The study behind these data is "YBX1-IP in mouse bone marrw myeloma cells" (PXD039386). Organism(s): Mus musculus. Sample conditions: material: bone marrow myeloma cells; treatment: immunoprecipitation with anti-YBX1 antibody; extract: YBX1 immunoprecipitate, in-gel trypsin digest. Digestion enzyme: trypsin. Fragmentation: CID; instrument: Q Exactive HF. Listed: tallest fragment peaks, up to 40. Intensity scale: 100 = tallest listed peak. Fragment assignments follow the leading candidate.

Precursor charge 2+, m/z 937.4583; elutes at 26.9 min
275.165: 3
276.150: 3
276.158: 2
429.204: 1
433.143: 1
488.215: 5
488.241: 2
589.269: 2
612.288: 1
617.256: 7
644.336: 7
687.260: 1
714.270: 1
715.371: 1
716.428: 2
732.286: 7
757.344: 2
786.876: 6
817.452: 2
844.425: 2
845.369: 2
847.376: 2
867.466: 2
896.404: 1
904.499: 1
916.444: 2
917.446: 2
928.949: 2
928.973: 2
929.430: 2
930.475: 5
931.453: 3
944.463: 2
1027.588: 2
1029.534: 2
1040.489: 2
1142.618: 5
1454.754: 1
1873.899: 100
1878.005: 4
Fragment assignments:
276.158 y(2)
488.241 y(4)
644.336 y(5)
715.371 y(6)
930.475 y(8)
1029.534 y(9)
1142.618 y(10)
786.876 y(14)++
488.215 b(4)
617.256 b(5)
732.286 b(6)
845.369 b(7)
714.270 b(6)-H2O
1040.489 b(9)-H2O
589.269 a(5)
928.949 precursor-NH3++
1873.899 precursor
Proposed peptide: [+57.0215]-MLDAEDIVNTARPDEK
Certainty: favoured
Other contenders: M[+57.0215]LDAEDIVNTARPDEK, outside chance
The fragments leave the site open.
Neutral mass: 1872.902 Da